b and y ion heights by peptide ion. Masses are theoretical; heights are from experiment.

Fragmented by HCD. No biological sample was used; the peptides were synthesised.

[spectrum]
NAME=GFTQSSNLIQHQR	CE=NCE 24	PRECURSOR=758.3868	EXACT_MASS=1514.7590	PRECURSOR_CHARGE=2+
mass=175.119 | y=21 | annotation=y1,
mass=205.097 | y=18 | annotation=b2,
mass=303.178 | y=25 | annotation=y2,
mass=440.236 | y=46 | annotation=y3,
mass=568.295 | y=75 | annotation=y4,
mass=656.342 | y=100 | annotation=y11++,
mass=681.379 | y=23 | annotation=y5,
mass=794.463 | y=18 | annotation=y6,
mass=908.506 | y=26 | annotation=y7,
mass=948.479 | y=19 | annotation=b9,
mass=995.538 | y=75 | annotation=y8,
mass=1082.570 | y=72 | annotation=y9

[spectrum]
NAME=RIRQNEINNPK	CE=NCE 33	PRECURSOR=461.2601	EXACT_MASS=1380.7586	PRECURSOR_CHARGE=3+
mass=147.113 | y=9 | annotation=y1,
mass=213.650 | y=2 | annotation=b3++,
mass=244.166 | y=31 | annotation=y2,
mass=334.701 | y=3 | annotation=b5++,
mass=358.208 | y=3 | annotation=y3,
mass=399.222 | y=16 | annotation=b6++,
mass=455.764 | y=11 | annotation=b7++,
mass=472.251 | y=5 | annotation=y4,
mass=512.786 | y=66 | annotation=b8++,
mass=569.807 | y=100 | annotation=b9++,
mass=585.336 | y=4 | annotation=y5,
mass=618.334 | y=3 | annotation=b10++

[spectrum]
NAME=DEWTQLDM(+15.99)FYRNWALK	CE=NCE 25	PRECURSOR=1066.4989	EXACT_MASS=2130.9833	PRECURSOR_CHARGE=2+
mass=147.113 | y=27 | annotation=y1,
mass=260.197 | y=74 | annotation=y2,
mass=331.234 | y=57 | annotation=y3,
mass=431.156 | y=21 | annotation=b3,
mass=532.204 | y=19 | annotation=b4,
mass=773.346 | y=17 | annotation=b6,
mass=851.424 | y=54 | annotation=y13++,
mass=888.373 | y=25 | annotation=b7,
mass=901.386 | y=24 | annotation=b13++,
mass=936.904 | y=90 | annotation=b14++,
mass=944.464 | y=100 | annotation=y14++,
mass=993.446 | y=67 | annotation=b15++,
mass=1008.985 | y=82 | annotation=y15++,
mass=1244.625 | y=76 | annotation=y9

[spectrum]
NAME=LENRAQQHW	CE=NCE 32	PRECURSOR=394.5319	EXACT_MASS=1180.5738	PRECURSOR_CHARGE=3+
mass=205.097 | y=33 | annotation=y1,
mass=243.134 | y=15 | annotation=b2,
mass=257.143 | y=8 | annotation=b4++,
mass=342.156 | y=74 | annotation=y2,
mass=470.231 | y=80 | annotation=y7++,
mass=534.752 | y=100 | annotation=y8++,
mass=712.374 | y=10 | annotation=b6,
mass=840.432 | y=11 | annotation=b7

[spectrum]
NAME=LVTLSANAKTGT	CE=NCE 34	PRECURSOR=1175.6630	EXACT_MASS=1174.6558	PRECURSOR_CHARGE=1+
mass=213.160 | y=68 | annotation=b2,
mass=314.207 | y=100 | annotation=b3,
mass=406.230 | y=77 | annotation=y4,
mass=427.292 | y=14 | annotation=b4,
mass=477.267 | y=32 | annotation=y5,
mass=514.324 | y=12 | annotation=b5,
mass=585.361 | y=14 | annotation=b6,
mass=591.310 | y=32 | annotation=y6,
mass=662.347 | y=22 | annotation=y7,
mass=699.404 | y=17 | annotation=b7,
mass=749.379 | y=26 | annotation=y8,
mass=770.441 | y=42 | annotation=b8,
mass=999.583 | y=38 | annotation=b10,
mass=1056.605 | y=17 | annotation=b11

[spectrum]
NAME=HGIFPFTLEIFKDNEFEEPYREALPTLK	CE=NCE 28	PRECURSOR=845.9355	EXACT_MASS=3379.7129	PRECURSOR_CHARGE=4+
mass=147.113 | y=62 | annotation=y1,
mass=195.088 | y=100 | annotation=b2,
mass=260.197 | y=28 | annotation=y2,
mass=308.172 | y=84 | annotation=b3,
mass=400.708 | y=13 | annotation=b7++,
mass=455.240 | y=69 | annotation=b4,
mass=457.250 | y=23 | annotation=b8++,
mass=458.297 | y=56 | annotation=y4,
mass=521.771 | y=28 | annotation=b9++,
mass=594.343 | y=43 | annotation=y10++,
mass=658.864 | y=67 | annotation=y11++,
mass=693.685 | y=20 | annotation=y17+++,
mass=699.361 | y=18 | annotation=b6,
mass=723.385 | y=12 | annotation=y12++,
mass=742.707 | y=30 | annotation=y18+++,
mass=773.409 | y=20 | annotation=b13++,
mass=780.402 | y=42 | annotation=y19+++,
mass=796.920 | y=32 | annotation=y13++,
mass=800.409 | y=32 | annotation=b7,
mass=823.416 | y=25 | annotation=y20+++,
mass=830.430 | y=11 | annotation=b14++,
mass=861.441 | y=24 | annotation=y14++,
mass=913.493 | y=24 | annotation=b8,
mass=918.462 | y=27 | annotation=y15++,
mass=975.148 | y=33 | annotation=b24+++,
mass=975.976 | y=72 | annotation=y16++,
mass=976.167 | y=91 | annotation=y24+++,
mass=1025.190 | y=94 | annotation=y25+++,
mass=1033.007 | y=19 | annotation=b17++,
mass=1040.023 | y=67 | annotation=y17++,
mass=1041.182 | y=26 | annotation=b26+++,
mass=1042.536 | y=75 | annotation=b9,
mass=1062.885 | y=31 | annotation=y26+++,
mass=1081.892 | y=61 | annotation=y27+++,
mass=1097.528 | y=12 | annotation=b18++,
mass=1113.557 | y=61 | annotation=y18++,
mass=1155.620 | y=52 | annotation=b10,
mass=1170.099 | y=29 | annotation=y19++,
mass=1234.621 | y=24 | annotation=y20++,
mass=1302.688 | y=27 | annotation=b11

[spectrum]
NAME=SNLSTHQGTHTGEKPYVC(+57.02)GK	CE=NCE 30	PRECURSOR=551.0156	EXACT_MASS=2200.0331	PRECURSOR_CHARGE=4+
mass=147.113 | y=4 | annotation=y1,
mass=202.082 | y=92 | annotation=b2,
mass=204.134 | y=8 | annotation=y2,
mass=315.166 | y=12 | annotation=b3,
mass=362.178 | y=25 | annotation=y6++,
mass=364.165 | y=9 | annotation=y3,
mass=425.877 | y=4 | annotation=y11+++,
mass=463.233 | y=8 | annotation=y4,
mass=478.566 | y=2 | annotation=y13+++,
mass=490.747 | y=12 | annotation=y8++,
mass=503.246 | y=3 | annotation=b5,
mass=519.258 | y=7 | annotation=y9++,
mass=521.252 | y=7 | annotation=y14+++,
mass=532.249 | y=11 | annotation=b10++,
mass=566.939 | y=36 | annotation=y15+++,
mass=569.782 | y=17 | annotation=y10++,
mass=582.773 | y=9 | annotation=b11++,
mass=600.621 | y=35 | annotation=y16+++,
mass=613.299 | y=1 | annotation=b17+++,
mass=626.297 | y=8 | annotation=y5,
mass=629.632 | y=100 | annotation=y17+++,
mass=638.311 | y=5 | annotation=y11++,
mass=640.305 | y=3 | annotation=b6,
mass=667.327 | y=81 | annotation=y18+++,
mass=675.805 | y=2 | annotation=b13++,
mass=688.835 | y=2 | annotation=y12++,
mass=705.341 | y=11 | annotation=y19+++,
mass=717.346 | y=18 | annotation=y13++,
mass=723.349 | y=37 | annotation=y6,
mass=739.853 | y=3 | annotation=b14++,
mass=781.375 | y=16 | annotation=y14++,
mass=849.904 | y=7 | annotation=y15++,
mass=851.444 | y=5 | annotation=y7,
mass=900.428 | y=4 | annotation=y16++,
mass=926.433 | y=2 | annotation=b9,
mass=943.944 | y=3 | annotation=y17++,
mass=980.487 | y=2 | annotation=y8,
mass=1037.508 | y=4 | annotation=y9,
mass=1138.556 | y=2 | annotation=y10